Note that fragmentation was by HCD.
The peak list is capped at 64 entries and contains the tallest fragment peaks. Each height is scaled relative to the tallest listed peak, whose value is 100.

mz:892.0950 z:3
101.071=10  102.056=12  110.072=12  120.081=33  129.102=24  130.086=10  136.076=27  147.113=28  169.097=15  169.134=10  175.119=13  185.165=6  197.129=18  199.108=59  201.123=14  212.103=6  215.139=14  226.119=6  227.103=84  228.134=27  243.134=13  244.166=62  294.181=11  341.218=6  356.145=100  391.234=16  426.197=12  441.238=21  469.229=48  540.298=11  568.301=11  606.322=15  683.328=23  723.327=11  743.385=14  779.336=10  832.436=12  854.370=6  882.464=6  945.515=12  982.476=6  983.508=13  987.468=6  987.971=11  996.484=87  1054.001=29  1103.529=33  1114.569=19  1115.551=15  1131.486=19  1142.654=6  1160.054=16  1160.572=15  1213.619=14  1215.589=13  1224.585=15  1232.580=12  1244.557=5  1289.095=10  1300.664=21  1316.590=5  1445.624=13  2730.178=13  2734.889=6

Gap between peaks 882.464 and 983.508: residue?
The separation is 101.044, consistent with threonine (T) at residue mass 101.048.

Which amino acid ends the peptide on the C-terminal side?
Lysine, written K.

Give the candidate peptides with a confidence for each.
{"PEEIVDPNVDEHSVMTYLSQFPK": "99%"}

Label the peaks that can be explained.
356.145 [b3] | 996.484 [y17++] | 227.103 [b2] | 244.166 [y2] | 199.108 [a2] | 469.229 [b4] | 120.081 [imm(F)] | 1103.529 [y19++] | 1054.001 [y18++] | 147.113 [y1] | 136.076 [imm(Y)] | 129.102 [y1-H2O] | 683.328 [b6] | 441.238 [a4] | 1300.664 [y11] | 1114.569 [y9] | 1160.054 [y20++] | 391.234 [y3] | 1224.585 [y21++] | 606.322 [y5] | 215.139 [internal EI-CO] | 1213.619 [y10] | 201.123 [internal LS] | 983.508 [y8] | 1215.589 [y21-H2O++] | 243.134 [internal EI] | 110.072 [imm(H)] | 426.197 [internal VDPN] | 102.056 [imm(E)] | 568.301 [b5] | 987.971 [y17-NH3++] | 130.086 [y1-NH3] | 101.071 [imm(Q)] | 1289.095 [y22++] | 882.464 [y7] | 212.103 [internal PN] | 987.468 [y17-H2O++]

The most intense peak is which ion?
At m/z 356.145: b3, corresponding to the first 3 residues (PEE), charge 1+.